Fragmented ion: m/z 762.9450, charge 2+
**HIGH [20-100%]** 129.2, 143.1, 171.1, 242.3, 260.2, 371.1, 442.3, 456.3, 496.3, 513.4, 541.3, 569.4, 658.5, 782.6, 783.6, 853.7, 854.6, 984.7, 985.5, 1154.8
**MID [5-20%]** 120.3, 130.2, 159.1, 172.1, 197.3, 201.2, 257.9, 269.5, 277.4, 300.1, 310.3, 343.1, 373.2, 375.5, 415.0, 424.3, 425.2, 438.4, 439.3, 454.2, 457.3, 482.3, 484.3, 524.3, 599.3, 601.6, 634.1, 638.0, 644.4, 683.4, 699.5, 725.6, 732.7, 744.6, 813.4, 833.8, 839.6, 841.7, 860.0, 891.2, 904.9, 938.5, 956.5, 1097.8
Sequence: AVAEGLMAGGVLPVIK
Confidence in the match: secure
PTMs: none | Error: +0.6 ppm | Intensity explained: 60% | Backbone bonds with an ion: 10 of 15 | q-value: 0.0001
Identified fragments: 260.2 is y_2, 456.3 is y_4, 569.4 is y_5, 725.6 is y_7, 782.6 is y_8, 853.7 is y_9, 984.7 is y_10, 1097.8 is y_11, 1154.8 is y_12, 171.1 is b_2, 371.1 is b_4, 541.3 is b_6, 956.5 is b_11, 129.2 is y_1-H2O, 438.4 is y_4-H2O, 938.5 is b_11-H2O, 143.1 is a_2, 513.4 is a_6, 644.4 is a_7, 242.3 is b_3 or y_2-H2O, 457.3 is y_4 13C, 783.6 is y_8 13C, 854.6 is y_9 13C, 985.5 is y_10 13C

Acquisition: Source organism: Methylorubrum extorquens PA1. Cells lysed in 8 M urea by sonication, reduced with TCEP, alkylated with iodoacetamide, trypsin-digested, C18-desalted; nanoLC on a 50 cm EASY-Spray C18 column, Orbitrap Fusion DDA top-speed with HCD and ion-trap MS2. Proteolytic enzyme: trypsin. Precursors were fragmented using HCD; instrument: Orbitrap Fusion. Low-resolution MS/MS; allow 0.5 m/z on fragment masses.